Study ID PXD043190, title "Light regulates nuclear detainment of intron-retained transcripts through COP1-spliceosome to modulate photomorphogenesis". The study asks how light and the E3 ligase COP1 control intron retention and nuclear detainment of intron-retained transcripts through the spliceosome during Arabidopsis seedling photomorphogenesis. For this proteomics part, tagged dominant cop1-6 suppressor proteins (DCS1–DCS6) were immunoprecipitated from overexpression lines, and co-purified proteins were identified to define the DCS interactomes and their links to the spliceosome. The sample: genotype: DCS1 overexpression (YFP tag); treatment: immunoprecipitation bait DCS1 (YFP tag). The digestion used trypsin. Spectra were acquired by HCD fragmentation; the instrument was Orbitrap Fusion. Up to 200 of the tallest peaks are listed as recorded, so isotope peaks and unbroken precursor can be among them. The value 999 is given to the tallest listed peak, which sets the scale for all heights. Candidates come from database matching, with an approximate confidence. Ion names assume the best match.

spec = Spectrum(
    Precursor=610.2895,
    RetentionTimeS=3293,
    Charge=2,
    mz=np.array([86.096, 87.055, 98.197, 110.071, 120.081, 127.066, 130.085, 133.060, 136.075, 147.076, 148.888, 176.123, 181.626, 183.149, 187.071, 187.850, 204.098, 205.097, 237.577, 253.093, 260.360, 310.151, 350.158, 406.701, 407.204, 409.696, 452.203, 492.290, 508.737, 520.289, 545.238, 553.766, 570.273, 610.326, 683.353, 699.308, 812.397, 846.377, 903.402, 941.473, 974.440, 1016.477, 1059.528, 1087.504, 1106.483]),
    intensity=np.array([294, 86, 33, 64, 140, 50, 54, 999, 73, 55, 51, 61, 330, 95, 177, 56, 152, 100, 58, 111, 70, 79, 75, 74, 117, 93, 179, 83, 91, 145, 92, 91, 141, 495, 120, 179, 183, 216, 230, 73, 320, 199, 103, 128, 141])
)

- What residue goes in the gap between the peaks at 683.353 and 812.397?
  A difference of 129.044 is observed; it matches glutamate (E), residue mass 129.043.

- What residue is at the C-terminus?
  N, asparagine.

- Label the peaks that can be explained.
  y1 +N 133.060, y2 +A 204.098, y10 1106.483, b5 520.289, b6 +Y 683.353, b7 +E 812.397, b7^2+ 406.701, b9 +FG 1016.477, b9^2+ 508.737, b10 +A 1087.504, y2-NH3 187.071, y10-NH3^2+ 545.238, a2 183.149, a5 492.290, a10 1059.528, int FG 205.097, int TAH 310.151, int PTAH 407.204, int PTAHYE 699.308, immonium L/I 86.096, immonium N 87.055, immonium H 110.071, immonium F 120.081, immonium Y 136.075

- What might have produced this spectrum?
  IPTAHYEFGAN
Match probability: 0.99
Other candidates: nothing close

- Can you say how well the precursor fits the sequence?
  Using the theoretical m/z of 610.2907, one obtains an error of -2.0 ppm.

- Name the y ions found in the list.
  y1, y2 and y10.